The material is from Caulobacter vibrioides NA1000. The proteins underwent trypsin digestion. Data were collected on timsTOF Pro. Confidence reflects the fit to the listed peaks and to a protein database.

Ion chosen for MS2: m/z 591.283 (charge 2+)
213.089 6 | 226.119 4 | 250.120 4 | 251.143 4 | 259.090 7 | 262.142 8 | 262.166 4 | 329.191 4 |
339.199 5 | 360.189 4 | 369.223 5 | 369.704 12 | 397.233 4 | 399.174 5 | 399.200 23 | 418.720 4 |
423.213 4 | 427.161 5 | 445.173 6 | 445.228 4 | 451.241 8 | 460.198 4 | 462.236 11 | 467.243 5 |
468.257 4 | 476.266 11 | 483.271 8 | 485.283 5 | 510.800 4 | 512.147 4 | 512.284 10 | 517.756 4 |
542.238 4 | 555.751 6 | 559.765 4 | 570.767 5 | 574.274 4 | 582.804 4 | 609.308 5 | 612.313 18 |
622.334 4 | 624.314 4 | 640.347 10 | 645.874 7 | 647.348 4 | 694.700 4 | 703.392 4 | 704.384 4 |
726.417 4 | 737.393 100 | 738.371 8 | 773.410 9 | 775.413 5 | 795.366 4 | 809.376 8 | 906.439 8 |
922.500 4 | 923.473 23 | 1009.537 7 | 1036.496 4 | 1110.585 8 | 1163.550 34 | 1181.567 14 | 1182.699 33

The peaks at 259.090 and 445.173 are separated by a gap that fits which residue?
A difference of 186.083 is observed; it matches tryptophan (W), residue mass 186.079.

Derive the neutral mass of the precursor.
1180.551 Da, calculated as (m/z − 1.00728) × 2.

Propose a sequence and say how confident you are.
EEWPQLHDK [99%]

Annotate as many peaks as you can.
259.09	b2
262.14	y2
360.19	y6-H2O++
399.20	y3
427.16	b3-H2O
445.17	b3
462.24	y7++
476.27	internal PQLH
512.28	y4
517.76	y8-H2O++
622.33	y5-H2O
640.35	y5
737.39	y6
906.44	y7-NH3
923.47	y7
1181.57	parent
Likely co-fragmented peptide: VKGGAHITGGGLIENPPR [z=3] - y3 369.22, y4 483.27, y5 612.31, y11 1110.59